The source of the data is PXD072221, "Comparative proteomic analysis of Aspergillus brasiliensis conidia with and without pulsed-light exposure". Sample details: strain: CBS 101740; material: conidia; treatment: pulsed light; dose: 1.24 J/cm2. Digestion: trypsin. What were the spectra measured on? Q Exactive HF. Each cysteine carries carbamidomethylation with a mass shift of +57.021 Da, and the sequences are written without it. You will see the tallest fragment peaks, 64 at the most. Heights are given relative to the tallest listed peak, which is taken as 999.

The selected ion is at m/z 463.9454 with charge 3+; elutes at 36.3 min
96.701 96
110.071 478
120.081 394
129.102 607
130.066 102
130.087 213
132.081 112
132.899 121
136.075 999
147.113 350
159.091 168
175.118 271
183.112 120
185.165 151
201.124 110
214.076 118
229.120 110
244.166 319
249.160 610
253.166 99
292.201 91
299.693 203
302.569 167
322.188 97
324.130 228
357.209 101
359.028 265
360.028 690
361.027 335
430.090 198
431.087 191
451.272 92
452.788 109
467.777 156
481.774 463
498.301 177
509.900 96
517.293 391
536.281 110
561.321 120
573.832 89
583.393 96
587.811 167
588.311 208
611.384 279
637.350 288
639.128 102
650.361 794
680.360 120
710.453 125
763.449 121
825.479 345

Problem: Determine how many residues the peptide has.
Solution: Its length is 12 residues.

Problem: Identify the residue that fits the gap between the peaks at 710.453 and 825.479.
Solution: A residue mass of 115.027, that of aspartate (D), matches the observed gap of 115.026.

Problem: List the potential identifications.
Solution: LRDLLVDHALPK [0.99]

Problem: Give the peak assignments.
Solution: 110.071 imm(H), 129.102 y1-H2O, 130.087 y1-NH3, 147.113 y1, 244.166 y2, 253.166 b2-NH3, 322.188 internal HAL, 324.130 internal DHA, 481.774 b8++, 498.301 b4, 517.293 b9++, 573.832 b10++, 583.393 a5, 611.384 b5, 710.453 b6, 825.479 b7